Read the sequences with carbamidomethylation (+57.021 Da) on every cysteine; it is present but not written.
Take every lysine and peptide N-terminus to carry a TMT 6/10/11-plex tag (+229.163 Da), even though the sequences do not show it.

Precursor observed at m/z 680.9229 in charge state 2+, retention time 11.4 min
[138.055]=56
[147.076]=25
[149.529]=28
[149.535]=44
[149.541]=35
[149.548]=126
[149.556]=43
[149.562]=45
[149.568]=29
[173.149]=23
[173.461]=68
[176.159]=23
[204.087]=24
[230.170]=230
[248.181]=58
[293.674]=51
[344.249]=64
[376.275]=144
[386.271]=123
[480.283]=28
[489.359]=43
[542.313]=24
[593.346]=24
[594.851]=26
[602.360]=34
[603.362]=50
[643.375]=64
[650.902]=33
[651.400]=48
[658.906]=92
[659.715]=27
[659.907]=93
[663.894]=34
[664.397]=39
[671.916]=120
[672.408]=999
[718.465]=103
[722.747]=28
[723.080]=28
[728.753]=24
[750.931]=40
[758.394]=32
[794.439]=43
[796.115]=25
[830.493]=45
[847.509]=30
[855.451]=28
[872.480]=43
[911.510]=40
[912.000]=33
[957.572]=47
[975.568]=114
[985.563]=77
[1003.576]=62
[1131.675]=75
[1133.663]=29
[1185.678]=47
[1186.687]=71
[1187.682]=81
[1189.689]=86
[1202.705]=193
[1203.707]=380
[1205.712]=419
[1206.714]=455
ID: RQETQLK
Est. probability: 98%
Next best: none close
Calculated monoisotopic mass: 1359.8240 Da
Precursor mass error: +5.3 ppm
Explained intensity: 38%
Cleavages seen: 5 of 6
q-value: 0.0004
Observed mass: 1359.831 Da
Order not fixed by the main ion series: T4-Q5
Fragment annotation:
230.170  tag ion
376.275  y1
386.271  b1
489.359  y2
643.375  b3
671.916  p-H2O++
672.408  p-NH3++
718.465  y4
847.509  y5
855.451  b5-NH3
872.480  b5
957.572  a6
975.568  y6
985.563  b6

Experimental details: Sample organism: Homo sapiens. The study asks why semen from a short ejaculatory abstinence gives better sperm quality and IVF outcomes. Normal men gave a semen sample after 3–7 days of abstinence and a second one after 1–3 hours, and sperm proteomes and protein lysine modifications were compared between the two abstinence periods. Sample conditions: material: sperm from semen; clinical group: normal. Protein cleavage by trypsin. Instrument: Orbitrap Fusion (fragmentation by HCD).